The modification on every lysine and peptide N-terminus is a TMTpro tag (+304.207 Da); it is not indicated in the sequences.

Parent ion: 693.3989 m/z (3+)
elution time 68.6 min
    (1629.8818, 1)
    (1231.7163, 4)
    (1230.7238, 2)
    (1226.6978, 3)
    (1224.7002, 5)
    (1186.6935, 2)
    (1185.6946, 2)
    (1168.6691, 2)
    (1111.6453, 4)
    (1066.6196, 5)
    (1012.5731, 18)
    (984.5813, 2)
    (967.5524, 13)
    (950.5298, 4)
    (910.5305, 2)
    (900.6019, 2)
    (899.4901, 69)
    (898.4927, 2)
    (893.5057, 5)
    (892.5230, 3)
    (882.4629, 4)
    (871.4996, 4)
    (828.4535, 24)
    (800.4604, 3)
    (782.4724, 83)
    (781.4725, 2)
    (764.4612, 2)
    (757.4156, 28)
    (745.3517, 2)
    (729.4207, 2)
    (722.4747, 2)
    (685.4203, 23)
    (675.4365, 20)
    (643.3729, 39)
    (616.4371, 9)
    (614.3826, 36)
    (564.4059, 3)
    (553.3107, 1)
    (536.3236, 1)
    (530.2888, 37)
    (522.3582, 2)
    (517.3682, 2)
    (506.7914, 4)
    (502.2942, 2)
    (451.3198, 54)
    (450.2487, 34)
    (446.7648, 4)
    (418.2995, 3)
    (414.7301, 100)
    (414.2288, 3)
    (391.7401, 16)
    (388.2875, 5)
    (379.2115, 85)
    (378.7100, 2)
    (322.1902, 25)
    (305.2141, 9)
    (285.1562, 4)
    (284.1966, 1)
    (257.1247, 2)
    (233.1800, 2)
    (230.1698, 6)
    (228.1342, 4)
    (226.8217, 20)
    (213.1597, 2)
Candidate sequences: {"N[Ammonia-loss]GALNAAIVGQPAYK": "70%", "something unlisted": "30%"}
Observed mass: 2077.175 Da
Labelled peaks: 782.47 (y4), 899.49 (b7), 451.32 (y1), 643.37 (b4), 530.29 (b3), 614.38 (y2), 757.42 (b5), 828.45 (b6), 685.42 (y3), 1012.57 (b8), 391.74 (y4^2), 967.55 (y6), 305.21 (whole tag), 1066.62 (y7), 893.51 (y5-17), 1111.65 (b9), 285.16 (int. VGQ), 871.50 (a7), 228.13 (int. LN), 882.46 (b7-17), 950.53 (y6-17), 800.46 (a6), 502.29 (a3), 1168.67 (b10), 984.58 (a8), 213.16 (int. IV), 764.46 (y4-18), 910.53 (y5), 729.42 (a5), 257.12 (int. NAA), 284.20 (int. AIV)

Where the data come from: Enzymatic digestion was performed using trypsin. Spectra from Orbitrap Fusion Lumos.